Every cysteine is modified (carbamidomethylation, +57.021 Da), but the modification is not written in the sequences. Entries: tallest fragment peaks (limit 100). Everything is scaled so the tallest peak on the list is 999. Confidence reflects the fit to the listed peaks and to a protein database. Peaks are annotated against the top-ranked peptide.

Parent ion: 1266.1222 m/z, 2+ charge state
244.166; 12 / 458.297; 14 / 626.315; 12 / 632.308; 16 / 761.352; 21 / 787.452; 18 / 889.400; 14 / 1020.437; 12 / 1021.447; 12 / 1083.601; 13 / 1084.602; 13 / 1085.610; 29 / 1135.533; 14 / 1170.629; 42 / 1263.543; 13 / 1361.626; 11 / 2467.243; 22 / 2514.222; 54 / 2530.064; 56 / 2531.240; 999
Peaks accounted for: y2 +PK (244.166), y4 +TL (458.297), y7 +TEV (787.452), y10 +PQA (1083.601), y11 +S (1170.629), b6 (632.308), b7 +E (761.352), b8 +Q (889.400), b9 +M (1020.437), b12 +NQV (1361.626), prec (2531.240), b9 iso1 (1021.447), y10 iso1 (1084.602)
Peptide matches:
1. AVSQM[Oxidation]VEQMNQVSPQATEVTLPK, probability 0.90
Molecular formula: C106H179N29O38S2
Backbone bonds with an ion: 9 of 22
Neutral mass: 2530.230 Da
Order not fixed by the main ion series: A1-V6, N10-V12, P14-A16, T17-V19, T20-L21, P22-K23

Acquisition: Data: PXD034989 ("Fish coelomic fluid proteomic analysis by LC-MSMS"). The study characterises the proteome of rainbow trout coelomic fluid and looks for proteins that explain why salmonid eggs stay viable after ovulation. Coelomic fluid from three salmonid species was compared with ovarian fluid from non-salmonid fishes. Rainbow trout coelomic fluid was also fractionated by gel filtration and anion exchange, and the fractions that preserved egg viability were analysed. The proteins underwent trypsin digestion. Note that the instrument was timsTOF Pro.